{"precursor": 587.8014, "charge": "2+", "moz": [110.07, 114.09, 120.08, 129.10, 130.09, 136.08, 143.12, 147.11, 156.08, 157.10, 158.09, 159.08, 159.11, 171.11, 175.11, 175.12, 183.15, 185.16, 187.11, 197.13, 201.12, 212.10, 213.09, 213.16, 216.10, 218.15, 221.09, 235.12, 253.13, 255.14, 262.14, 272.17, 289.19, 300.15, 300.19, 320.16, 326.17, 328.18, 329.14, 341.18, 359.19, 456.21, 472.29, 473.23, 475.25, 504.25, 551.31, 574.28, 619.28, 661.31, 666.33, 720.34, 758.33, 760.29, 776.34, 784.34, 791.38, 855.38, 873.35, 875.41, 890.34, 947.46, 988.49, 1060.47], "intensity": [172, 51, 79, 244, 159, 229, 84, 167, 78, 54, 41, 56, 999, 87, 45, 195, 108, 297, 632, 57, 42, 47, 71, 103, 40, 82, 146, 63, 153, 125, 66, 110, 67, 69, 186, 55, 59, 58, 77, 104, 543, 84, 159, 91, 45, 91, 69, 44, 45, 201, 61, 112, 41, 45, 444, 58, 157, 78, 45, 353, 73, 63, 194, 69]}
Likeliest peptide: SVIVDSTNPDK
Probability correct: 0.99
Mods: none | Elemental formula: C49H83N13O20 | Residues the ladder does not order: S1-V2
Ion assignments: a2 159.11; b2 187.11; y3 359.19; y7 776.34; y8 875.41; int VI-CO 185.16; y1-H2O 129.10; y6 661.31; y9 988.49; b3 300.19; y1 147.11; y1-NH3 130.09; y3-H2O 341.18; int VI 213.16; y4 473.23; y4-NH3 456.21; int PD 213.09; y2 262.14; int IVD 328.18; int NP 212.10; y5 574.28; y7-H2O 758.33; int TN 216.10

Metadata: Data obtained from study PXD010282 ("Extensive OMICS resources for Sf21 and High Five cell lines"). Organisms in this study: Spodoptera frugiperda and Trichoplusia ni. Conditions of this sample: strain: Sf21; material: cells; extract: tryptic peptides, high pH reversed-phase prefractionated; method: MaxQuant Andromeda peak list, HCD FTMS. The protease used was trypsin. Charge deconvolution was applied to those fragments whose charge was readable.